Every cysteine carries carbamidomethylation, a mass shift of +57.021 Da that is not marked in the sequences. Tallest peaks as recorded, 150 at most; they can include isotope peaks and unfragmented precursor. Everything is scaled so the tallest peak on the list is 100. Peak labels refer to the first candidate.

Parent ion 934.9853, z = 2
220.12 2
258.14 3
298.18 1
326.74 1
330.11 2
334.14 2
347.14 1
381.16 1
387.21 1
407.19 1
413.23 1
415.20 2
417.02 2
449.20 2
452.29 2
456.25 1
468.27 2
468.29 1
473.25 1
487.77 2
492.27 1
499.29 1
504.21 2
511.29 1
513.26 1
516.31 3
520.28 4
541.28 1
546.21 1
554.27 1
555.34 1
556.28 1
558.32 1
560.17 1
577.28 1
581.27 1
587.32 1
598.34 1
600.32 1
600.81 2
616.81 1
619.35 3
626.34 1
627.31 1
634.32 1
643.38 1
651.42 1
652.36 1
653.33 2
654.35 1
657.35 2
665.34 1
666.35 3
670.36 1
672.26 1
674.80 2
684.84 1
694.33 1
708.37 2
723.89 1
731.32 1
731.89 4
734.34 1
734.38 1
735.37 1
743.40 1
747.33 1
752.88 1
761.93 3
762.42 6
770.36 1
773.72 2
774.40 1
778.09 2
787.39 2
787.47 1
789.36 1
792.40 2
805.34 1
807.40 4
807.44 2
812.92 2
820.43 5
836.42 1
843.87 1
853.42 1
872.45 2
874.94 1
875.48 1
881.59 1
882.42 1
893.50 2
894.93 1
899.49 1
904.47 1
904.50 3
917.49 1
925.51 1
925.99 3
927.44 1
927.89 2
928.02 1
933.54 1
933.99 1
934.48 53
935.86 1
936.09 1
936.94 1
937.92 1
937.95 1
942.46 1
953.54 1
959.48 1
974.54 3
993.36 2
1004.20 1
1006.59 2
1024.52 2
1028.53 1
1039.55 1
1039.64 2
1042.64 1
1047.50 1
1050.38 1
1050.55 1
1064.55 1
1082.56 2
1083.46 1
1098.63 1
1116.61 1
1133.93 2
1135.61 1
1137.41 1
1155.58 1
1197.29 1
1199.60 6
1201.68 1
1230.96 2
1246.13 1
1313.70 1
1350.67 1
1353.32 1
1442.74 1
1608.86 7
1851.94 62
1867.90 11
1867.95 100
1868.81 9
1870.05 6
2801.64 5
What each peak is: y2-H2O+ = 258.14, b3-NH3+ = 330.11, b3+ = 347.14, y3+ = 407.19, y4+ = 520.28, y10++ = 600.32, b11-H2O++ = 616.81, y5+ = 619.35, b6-H2O+ = 652.36, b6-NH3+ = 653.33, b12-H2O++ = 666.35, b6+ = 670.36, b13++ = 731.89, y6+ = 734.38, y13++ = 761.93, b15-NH3++ = 853.42, prec-H2O++ = 925.99, b10+ = 1135.61, y10+ = 1199.60
Candidate: QMSPLIHQSIDVLMEK (confidence 90%)
Modifications: none
Chemical formula: C81H137N21O25S2
Bond coverage: 6 of 15
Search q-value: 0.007
Measured neutral mass: 1867.956 Da

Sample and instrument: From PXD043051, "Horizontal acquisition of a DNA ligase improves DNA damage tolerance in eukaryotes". organism=Adineta vaga. Conditions of this sample: material: whole animal soluble protein extract. Enzymatic digestion was performed using trypsin. Tandem mass spectra were obtained on timsTOF Pro.